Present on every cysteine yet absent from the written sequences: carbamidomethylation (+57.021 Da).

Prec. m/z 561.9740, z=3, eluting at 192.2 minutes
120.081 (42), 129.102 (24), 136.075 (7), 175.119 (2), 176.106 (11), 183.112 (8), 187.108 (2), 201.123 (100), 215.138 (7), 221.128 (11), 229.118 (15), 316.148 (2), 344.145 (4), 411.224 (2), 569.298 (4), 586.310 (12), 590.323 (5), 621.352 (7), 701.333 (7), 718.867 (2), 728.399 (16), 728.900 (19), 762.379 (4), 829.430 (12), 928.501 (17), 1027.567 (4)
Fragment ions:
  175.119 y1
  586.310 y4
  701.333 y5
  829.430 y6
  928.501 y7
  1027.567 y8
  621.352 y10^2
  728.399 y12^2
  229.118 b2
  344.145 b3
  201.123 a2
  316.148 a3
  215.138 internal-TL
  728.900 y12^2 13C
Leading candidate: DLDVTLVVKDWQPR (uncertain) / DIDVTLVVKDWQPR (uncertain)
Precursor neutral mass: 1682.900 Da

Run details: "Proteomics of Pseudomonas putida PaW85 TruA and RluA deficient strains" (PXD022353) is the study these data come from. This one is from Pseudomonas putida KT2440. Proteins were digested with trypsin. Measured on LTQ Orbitrap XL.